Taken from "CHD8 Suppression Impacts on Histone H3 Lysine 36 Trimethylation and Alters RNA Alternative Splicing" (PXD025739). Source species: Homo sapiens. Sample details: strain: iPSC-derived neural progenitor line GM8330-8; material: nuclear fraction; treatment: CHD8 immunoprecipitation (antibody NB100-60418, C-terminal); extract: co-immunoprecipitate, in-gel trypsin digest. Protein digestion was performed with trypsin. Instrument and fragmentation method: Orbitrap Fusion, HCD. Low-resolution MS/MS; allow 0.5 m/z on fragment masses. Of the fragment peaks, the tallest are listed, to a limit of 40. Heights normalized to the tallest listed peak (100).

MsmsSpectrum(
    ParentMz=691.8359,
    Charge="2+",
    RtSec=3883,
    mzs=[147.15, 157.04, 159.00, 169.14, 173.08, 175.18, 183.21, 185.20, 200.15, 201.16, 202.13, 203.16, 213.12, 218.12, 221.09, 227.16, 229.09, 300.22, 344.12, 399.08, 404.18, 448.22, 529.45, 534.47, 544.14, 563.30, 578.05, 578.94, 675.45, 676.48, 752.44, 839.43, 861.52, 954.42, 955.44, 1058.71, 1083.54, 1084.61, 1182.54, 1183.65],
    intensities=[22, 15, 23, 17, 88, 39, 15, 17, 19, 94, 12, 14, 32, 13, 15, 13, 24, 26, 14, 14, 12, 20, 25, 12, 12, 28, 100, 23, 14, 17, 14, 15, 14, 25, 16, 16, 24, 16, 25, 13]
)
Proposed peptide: SIVEDYLDC[+57.0215]IR, probability 99%
Modifications: carbamidomethylation on C9
Calculated monoisotopic mass: 1381.6548 Da
Precursor error: +1.8 ppm
Share of listed intensity explained: 48%
Backbone bonds with an ion: 8 of 10
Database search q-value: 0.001
Protein: Pleckstrin homology domain-containing family G member 1 (PLEKHG1, Q9ULL1)
Position in protein: 134-144
Observed mass: 1381.657 Da
Assignments: a2 at 173.08, y1 at 175.18, b2-H2O at 183.21, b2 at 201.16, b3 at 300.22, y3 at 448.22, y4 at 563.30, y5 at 676.48, y6 at 839.43, y7 at 954.42, y7 M+1 at 955.44, y8 at 1083.54, y8 M+1 at 1084.61, y9 at 1182.54, y9 M+1 at 1183.65